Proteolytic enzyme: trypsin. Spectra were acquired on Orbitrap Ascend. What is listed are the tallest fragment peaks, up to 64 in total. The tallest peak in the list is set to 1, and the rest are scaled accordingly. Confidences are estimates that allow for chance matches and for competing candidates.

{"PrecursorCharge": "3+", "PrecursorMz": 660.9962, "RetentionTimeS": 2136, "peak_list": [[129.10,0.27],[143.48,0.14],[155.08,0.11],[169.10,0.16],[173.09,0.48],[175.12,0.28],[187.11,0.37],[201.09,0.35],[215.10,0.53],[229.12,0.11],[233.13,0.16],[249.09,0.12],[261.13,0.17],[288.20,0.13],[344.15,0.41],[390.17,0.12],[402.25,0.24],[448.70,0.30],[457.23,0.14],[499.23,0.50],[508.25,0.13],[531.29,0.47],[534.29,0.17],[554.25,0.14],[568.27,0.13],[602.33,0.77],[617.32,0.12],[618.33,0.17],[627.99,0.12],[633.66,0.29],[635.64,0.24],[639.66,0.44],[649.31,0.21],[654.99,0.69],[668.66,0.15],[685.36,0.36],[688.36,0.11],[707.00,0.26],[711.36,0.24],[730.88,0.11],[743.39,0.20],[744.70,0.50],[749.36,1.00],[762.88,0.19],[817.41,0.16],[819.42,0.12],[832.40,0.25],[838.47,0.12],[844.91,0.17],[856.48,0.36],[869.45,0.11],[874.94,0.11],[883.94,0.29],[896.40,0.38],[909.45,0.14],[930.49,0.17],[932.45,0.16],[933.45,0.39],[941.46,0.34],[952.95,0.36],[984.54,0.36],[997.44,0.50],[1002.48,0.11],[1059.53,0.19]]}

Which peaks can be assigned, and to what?
ion	m/z
y1	175.12
y2	288.20
y3	402.25
y4	531.29
y5	602.33
y6	749.36
y7	896.40
y7++	448.70
y8	997.44
y8++	499.23
y13++	762.88
y14++	819.42
y15++	883.94
y16++	941.46
b2	215.10
b3	344.15
b4	457.23
b7	743.39
b8	856.48
b9	984.54
y6-CH4SO	685.36
y7-CH4SO	832.40
y8-CH4SO	933.45
y9-H2O++	554.25
y13-CH4SO++	730.88
y15-H2O++	874.94
y16-H2O++	932.45
b8-H2O	838.47
b10-H2O++	534.29
a2	187.11
prec-CH4SO+++	639.66
prec-H2O+++	654.99
internal AE-CO	173.09
internal AE	201.09
internal TM[Oxidation]	249.09

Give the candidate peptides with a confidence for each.
VDELKGTLQTM[Oxidation]M[Oxidation]AENIR [confident, 99%]

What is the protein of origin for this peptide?
Chromosome condensation protein dpy-27 (dpy-27, P48996), residues 529 to 545.

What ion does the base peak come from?
mz=749.36; ion=y6; description=the last 6 residues (MAENIR), charge 1+